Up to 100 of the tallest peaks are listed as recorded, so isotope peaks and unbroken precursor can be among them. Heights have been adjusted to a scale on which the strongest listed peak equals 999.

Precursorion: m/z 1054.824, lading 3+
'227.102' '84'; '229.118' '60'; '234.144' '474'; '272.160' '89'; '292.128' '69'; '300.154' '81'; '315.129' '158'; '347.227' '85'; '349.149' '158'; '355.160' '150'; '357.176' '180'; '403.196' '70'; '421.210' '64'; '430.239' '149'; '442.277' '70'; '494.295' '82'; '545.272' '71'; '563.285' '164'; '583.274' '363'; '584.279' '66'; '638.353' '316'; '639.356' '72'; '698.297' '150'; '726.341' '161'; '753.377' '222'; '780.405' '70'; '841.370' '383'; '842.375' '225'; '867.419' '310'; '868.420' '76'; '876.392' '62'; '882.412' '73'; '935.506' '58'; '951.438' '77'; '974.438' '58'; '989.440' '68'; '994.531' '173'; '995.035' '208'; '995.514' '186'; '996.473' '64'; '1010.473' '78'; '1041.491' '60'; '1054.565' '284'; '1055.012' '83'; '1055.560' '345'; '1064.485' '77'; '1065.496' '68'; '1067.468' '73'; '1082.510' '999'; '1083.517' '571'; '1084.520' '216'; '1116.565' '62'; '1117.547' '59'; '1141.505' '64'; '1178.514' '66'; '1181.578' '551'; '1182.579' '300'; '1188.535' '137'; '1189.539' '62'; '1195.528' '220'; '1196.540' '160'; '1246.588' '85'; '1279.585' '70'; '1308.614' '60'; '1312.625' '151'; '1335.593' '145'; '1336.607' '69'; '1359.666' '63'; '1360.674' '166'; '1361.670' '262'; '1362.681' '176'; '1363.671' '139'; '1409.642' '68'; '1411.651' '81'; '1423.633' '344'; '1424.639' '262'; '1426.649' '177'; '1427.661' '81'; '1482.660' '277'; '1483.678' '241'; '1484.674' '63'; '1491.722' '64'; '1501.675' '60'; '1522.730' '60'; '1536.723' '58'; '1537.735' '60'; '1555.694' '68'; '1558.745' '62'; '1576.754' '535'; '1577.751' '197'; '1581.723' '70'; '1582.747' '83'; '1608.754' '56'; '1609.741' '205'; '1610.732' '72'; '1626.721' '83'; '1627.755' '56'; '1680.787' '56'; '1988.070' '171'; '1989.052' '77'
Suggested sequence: TLGYQYDPEQLDLAENMVSQNDGSFISK 99%
Modifications: none | Molecular formula: C137H208N34O50S | Share of listed intensity explained: 58% | Backbone bonds with an ion: 20 of 27 | Organism: Mus musculus | Residues whose order the peaks leave open: T1-G3, Y4-Q5, P8-E9, S19-Q20, G23-S24, S27-K28
Fragment annotation:
227.102	PE internal
229.118	LD internal
234.144	y2
272.160	b3
292.128	YQ internal
300.154	DLA internal
315.129	AEN internal
347.227	y3
349.149	GYQ internal
355.160	PEQ internal
357.176	QLD internal
494.295	y4
545.272	b5-H2O
563.285	b5
583.274	PEQLD internal
584.279	PEQLD internal iso1
638.353	y6
639.356	y6 iso1
726.341	b6
753.377	y7
841.370	b7
842.375	b7 iso1
867.419	y8
868.420	y8 iso1
1064.485	y10-H2O
1065.496	y10-H2O iso1
1067.468	b9
1082.510	y10
1083.517	y10 iso1
1084.520	y10 iso2
1178.514	b10-NH3
1181.578	y11
1182.579	y11 iso1
1195.528	b10
1196.540	b10 iso1
1308.614	b11
1312.625	y12
1409.642	y13-NH3
1423.633	b12
1424.639	b12 iso1
1426.649	y13
1427.661	y13 iso1
1536.723	b13
1537.735	b13 iso1
1555.694	y14
1581.723	precursor++
1608.754	y15-H2O
1626.721	y15

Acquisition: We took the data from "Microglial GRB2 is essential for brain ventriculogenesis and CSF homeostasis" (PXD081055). The specimen is from Mus musculus. Experimental condition: material: whole brain; genotype: wild type (Grb2 fl/fl control). Enzyme used for proteolysis: trypsin. The instrument in this experiment was Q Exactive Plus; ions were fragmented by HCD.